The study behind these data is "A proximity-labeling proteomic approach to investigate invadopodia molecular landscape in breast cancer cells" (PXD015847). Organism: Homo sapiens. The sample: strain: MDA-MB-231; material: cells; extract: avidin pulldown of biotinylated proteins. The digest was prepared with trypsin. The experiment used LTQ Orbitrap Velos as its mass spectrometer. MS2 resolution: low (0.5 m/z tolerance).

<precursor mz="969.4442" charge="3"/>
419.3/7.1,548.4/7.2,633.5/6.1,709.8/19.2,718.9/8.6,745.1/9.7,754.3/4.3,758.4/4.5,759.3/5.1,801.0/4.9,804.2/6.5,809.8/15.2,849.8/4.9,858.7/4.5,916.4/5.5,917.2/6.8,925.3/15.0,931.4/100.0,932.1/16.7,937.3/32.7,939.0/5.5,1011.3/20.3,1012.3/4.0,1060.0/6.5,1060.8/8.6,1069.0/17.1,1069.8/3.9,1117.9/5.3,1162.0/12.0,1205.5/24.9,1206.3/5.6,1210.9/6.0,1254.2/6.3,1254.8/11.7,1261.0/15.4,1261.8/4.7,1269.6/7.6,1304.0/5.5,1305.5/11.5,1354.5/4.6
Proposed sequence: QATVSWDSGGSDEAPPKPSRPGYPS[Phospho]PR 0.85; else QATVSWDSGGSDEAPPKPS[Phospho]RPGYPSPR 0.10
Positional isomers that this scan does not fully resolve.
Mods: phosphorylation on S25 | Molecular formula: C122H185N36O45P | Monoisotopic mass: 2905.3032 Da | Share of listed intensity explained: 36% | Bond coverage: 5 of 26 | Source protein: Focal adhesion kinase 1 (PTK2, Q05397) | Position in protein: 698-724 | Taxon: Homo sapiens | Precursor neutral mass: 2905.311 Da
Fragment ions (first sequence): 548.4 = y10-H3PO4++, 709.8 = y12++ or y13-H3PO4++, 745.1 = b15++ or y14-H3PO4++, 758.4 = y13++, 809.8 = y15-H3PO4++, 858.7 = y15++, 939.0 = y18-H3PO4++, 1011.3 = y20-H3PO4++, 1060.0 = y20++, 1069.0 = y21-H3PO4++, 1162.0 = y22-H3PO4++, 1205.5 = y23-H3PO4++, 1210.9 = y22++, 1254.2 = y23++, 1305.5 = y25-H3PO4++